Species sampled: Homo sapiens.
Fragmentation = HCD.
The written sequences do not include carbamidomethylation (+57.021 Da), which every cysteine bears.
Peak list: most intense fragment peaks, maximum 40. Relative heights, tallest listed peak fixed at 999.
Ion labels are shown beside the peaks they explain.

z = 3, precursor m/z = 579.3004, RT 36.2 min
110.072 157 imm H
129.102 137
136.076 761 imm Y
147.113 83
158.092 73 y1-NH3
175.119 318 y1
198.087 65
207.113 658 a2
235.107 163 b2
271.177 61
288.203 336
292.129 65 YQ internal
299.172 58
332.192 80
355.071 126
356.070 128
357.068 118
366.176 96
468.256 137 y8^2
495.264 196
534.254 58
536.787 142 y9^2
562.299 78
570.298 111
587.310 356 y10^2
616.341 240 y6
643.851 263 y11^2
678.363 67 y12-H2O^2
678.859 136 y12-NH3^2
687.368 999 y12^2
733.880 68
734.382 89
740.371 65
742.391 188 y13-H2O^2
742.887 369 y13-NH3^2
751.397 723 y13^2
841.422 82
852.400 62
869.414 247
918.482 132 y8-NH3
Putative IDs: {"AYQSITHYRPVSASR": 0.99}
PTMs: none
Molecular formula: C76H118N24O23
Calculated mass: 1734.8802 Da
Mass error: -0.5 ppm
Share of listed intensity explained: 72%
Bonds covered: 8 of 14
Taxon: Homo sapiens
Measured neutral mass: 1734.879 Da